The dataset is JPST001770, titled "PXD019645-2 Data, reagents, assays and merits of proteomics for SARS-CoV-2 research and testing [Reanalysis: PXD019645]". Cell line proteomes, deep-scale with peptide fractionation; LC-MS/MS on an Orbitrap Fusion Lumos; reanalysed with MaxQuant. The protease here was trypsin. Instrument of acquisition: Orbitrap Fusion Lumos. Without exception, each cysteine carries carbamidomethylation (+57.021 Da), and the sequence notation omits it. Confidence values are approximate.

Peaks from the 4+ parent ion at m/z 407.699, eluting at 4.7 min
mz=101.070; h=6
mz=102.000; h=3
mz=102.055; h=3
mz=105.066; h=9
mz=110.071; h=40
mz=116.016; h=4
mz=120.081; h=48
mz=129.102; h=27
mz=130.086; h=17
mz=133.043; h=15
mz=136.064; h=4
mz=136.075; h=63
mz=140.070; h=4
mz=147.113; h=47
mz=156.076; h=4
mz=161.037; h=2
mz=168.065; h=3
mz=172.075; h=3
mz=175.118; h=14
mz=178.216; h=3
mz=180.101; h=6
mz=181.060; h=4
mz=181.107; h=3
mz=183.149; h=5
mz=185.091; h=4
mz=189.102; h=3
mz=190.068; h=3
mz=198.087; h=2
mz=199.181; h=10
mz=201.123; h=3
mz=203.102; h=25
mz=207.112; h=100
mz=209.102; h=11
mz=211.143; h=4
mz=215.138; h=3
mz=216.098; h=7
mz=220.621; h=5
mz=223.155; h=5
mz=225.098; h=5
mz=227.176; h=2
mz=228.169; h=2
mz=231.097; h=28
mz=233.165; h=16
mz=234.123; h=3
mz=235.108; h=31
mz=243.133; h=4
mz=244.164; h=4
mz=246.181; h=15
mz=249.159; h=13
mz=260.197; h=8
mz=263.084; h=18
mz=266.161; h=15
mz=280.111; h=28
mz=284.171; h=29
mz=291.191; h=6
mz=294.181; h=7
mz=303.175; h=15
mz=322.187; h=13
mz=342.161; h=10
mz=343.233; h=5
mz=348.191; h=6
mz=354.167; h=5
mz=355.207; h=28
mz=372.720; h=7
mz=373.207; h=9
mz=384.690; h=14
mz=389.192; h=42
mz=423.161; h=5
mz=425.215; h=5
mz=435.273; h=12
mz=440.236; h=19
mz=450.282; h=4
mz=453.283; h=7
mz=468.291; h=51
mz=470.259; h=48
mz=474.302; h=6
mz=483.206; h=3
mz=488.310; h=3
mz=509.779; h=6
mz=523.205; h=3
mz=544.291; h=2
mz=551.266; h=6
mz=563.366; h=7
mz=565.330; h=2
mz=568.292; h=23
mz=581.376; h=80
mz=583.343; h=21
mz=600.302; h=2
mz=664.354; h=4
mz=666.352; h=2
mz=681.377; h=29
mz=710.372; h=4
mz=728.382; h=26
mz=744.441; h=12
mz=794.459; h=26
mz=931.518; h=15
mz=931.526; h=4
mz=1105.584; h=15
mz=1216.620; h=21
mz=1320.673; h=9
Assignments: 175.118 (y1 +R), 303.175 (y2 +Q), 440.236 (y3 +H), 220.621 (y3^2), 568.292 (y4 +Q), 681.377 (y5 +I), 794.459 (y6 +L), 931.526 (y7 +H), 509.779 (y8^2 +S), 1105.584 (y9 +S), 1320.673 (y11 +SQ), 551.266 (y4-NH3), 664.354 (y5-NH3), 544.291 (y9-H2O^2), 1216.620 (y10-NH3), 133.043 (a1), 280.111 (a2), 425.215 (internal-SSHL), 101.070 (imm. Q), 110.071 (imm. H), 120.081 (imm. F)
Proposed peptide: CFSQSSHLIQHQR
ID confidence: firm
Calculated mass: 1626.7685 Da
Explained intensity: 24%
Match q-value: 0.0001
Order not shown by the fragments: C1-F2, S3-Q4